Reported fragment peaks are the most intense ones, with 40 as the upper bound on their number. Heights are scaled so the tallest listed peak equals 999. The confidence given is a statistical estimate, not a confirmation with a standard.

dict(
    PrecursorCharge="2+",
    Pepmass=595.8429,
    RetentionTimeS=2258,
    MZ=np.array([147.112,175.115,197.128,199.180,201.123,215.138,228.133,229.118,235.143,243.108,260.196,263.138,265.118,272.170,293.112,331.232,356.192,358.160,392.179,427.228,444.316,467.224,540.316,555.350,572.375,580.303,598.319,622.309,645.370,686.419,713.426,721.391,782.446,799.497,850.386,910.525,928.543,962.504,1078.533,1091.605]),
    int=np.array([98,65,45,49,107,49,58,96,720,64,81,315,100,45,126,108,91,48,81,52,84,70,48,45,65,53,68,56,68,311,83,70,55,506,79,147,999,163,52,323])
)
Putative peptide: VYELNQLALK 99%
Chemical formula: C55H91N13O16
Theoretical neutral mass: 1189.6707 Da
Error: +0.5 ppm
Matched intensity: 76%
Ions assigned: 928.543 y8, 235.143 a2, 799.497 y7, 1091.605 y9, 263.138 b2, 686.419 y6, 910.525 y8-H2O, 293.112 int(YE), 331.232 y3, 265.118 int(YE-CO), 147.112 y1, 356.192 int(LNQ), 444.316 y4, 260.196 y2, 392.179 b3, 572.375 y5, 243.108 int(NQ), 228.133 int(LN), 427.228 int(NQLA), 555.350 y5-NH3

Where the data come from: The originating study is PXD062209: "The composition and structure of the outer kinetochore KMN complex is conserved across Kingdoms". Sample origin: Arabidopsis thaliana. Sample details: material: cell suspension culture; extract: GSrhino affinity purification, on-bead digest. Protein digestion was performed with trypsin. Instrument of acquisition: Q Exactive.